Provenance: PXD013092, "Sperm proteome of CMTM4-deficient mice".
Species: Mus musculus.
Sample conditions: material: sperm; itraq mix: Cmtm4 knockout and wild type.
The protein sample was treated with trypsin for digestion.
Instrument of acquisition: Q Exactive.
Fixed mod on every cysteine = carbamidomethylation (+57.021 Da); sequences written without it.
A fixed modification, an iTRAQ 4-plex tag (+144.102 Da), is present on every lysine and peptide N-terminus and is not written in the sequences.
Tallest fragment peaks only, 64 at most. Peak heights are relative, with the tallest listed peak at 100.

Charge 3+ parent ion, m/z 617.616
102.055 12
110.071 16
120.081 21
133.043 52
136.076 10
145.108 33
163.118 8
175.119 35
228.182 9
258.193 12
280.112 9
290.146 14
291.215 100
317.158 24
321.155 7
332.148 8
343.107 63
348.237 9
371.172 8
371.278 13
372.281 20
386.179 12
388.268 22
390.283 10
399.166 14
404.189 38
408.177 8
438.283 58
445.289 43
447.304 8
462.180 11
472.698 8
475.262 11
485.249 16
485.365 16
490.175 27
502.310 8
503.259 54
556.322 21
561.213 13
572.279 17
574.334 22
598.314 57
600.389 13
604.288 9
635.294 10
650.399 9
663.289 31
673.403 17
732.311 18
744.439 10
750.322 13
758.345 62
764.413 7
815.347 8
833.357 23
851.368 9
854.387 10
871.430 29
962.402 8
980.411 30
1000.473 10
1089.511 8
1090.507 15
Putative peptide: GN(+0.98)SVCSTELCCFK
Probability correct: 98%
Modified residues: deamidation on N2
Molecular formula: C70[13C]6H123N19[15N]2O26S3
Explained intensity: 55%
Bonds covered: 11 of 12
Protein: Disintegrin and metalloproteinase domain-containing protein 1b (Adam1b, Q8R534)
Residues: 440-452
Order not fixed by the main ion series: G1-N2
Fragment ions: 102.055 [imm. E]; 120.081 [imm. F]; 133.043 [imm. C(cam)]; 145.108 [whole tag]; 291.215 [y1]; 317.158 [b2]; 386.179 [b3-H2O]; 404.189 [b3]; 438.283 [y2]; 475.262 [a4]; 485.249 [b4-H2O]; 503.259 [b4]; 598.314 [y3]; 635.294 [a5]; 663.289 [b5]; 732.311 [b6-H2O]; 750.322 [b6]; 758.345 [y4]; 833.357 [b7-H2O]; 851.368 [b7]; 871.430 [y5]; 962.402 [b8-H2O]; 980.411 [b8]; 1000.473 [y6]